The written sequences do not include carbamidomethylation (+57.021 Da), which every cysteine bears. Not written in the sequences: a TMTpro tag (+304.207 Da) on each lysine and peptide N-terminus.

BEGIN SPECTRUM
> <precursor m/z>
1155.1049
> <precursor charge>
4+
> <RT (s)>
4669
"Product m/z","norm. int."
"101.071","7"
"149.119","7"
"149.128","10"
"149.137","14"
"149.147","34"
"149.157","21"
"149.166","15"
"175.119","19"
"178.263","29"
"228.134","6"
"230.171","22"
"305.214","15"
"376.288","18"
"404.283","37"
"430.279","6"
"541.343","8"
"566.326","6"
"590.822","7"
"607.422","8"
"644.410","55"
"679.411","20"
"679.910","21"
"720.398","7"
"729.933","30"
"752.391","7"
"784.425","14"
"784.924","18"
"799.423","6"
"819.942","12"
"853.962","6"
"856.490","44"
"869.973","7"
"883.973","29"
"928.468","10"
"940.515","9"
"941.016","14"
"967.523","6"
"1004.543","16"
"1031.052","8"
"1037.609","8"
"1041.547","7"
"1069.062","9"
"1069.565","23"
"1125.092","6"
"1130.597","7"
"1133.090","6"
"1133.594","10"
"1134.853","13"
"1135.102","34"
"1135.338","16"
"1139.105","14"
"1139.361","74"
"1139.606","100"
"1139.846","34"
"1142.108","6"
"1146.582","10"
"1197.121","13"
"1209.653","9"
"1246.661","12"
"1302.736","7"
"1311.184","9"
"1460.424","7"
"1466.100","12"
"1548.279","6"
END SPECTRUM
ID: VHEEEIRELQAQLQEQQVQ[+0.9840]VEMDM[+15.9949]SKPDLTAALR
Match probability: 0.55
Other possibilities: VHEEEIRELQAQLQEQQVQVEMDM[+15.9949]SKPDLTAALR isolated at M+1, 0.25; VHEEEIRELQAQLQEQQVQ[+0.9840]VEM[+15.9949]DMSKPDLTAALR, 0.10
From protein: Desmin (Des, P31001)
Organism: Mus musculus
Ion assignments (top candidate): immonium Q (101.07), y1 (175.12), intact tag (305.21), a1 (376.29), b1 (404.28), y4 (430.28), b2 (541.34), b7-NH3++ (590.82), y6 (644.41), y10-H2O++ (679.41), y10-NH3++ (679.91), b9++ (720.40), b10++ (784.43), b10++ M+1 (784.92), b4 (799.42), b11++ (819.94), y8 (856.49), b12++ (883.97), b5 (928.47), b13++ (940.52), b13++ M+1 (941.02), b14++ (1004.54), b6 (1041.55), b15++ (1069.06), b16++ (1133.09), b16++ M+1 (1133.59), parent-CH4SO++++ (1139.11), b17++ (1197.12), b18++ (1246.66), b19++ (1311.18), b23++ (1548.28)

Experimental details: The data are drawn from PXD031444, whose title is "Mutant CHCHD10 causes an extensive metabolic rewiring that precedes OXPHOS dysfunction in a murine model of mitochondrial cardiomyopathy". Sample source (organism): Mus musculus. Sample details: material: heart. The peptides result from digestion with trypsin. The fragmentation method was HCD, and the measurements were made on Orbitrap Fusion Lumos.